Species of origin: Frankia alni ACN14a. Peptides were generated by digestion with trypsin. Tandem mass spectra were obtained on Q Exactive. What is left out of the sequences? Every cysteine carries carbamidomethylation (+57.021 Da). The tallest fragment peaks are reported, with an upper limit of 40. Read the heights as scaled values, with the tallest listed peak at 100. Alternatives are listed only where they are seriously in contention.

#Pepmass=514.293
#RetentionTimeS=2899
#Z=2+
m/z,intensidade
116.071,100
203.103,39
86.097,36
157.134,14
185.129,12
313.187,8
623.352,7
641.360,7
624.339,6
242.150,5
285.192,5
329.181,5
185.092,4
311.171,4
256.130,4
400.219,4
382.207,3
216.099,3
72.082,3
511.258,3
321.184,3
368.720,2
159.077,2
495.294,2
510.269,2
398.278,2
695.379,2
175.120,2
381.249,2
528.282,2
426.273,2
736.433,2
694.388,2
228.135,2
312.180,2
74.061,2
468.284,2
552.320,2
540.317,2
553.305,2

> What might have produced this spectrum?
LAGAINTLASP (very strong)

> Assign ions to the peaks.
116.071  y1
203.103  y2
86.097  immonium L/I
157.134  a2
185.129  b2
313.187  b4
623.352  b7-18
641.360  b7
624.339  b7-17
242.150  b3
285.192  a4
329.181  INT internal
185.092  y2-18
311.171  INT-18 internal
256.130  y3-18
400.219  AINT internal
216.099  NT internal
159.077  AS internal
398.278  a5
426.273  b5
736.433  b8-18
228.135  IN internal
74.061  immonium T
540.317  b6

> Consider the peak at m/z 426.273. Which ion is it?
The ion b5 accounts for m/z 426.273: the first 5 residues (LAGAI), charge 1+.

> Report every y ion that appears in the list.
y1 and y2.

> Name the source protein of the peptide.
Luciferase-like domain-containing protein (FRAAL6623, Q0RBE0), residues 282 to 292.

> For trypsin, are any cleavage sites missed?
No site was missed.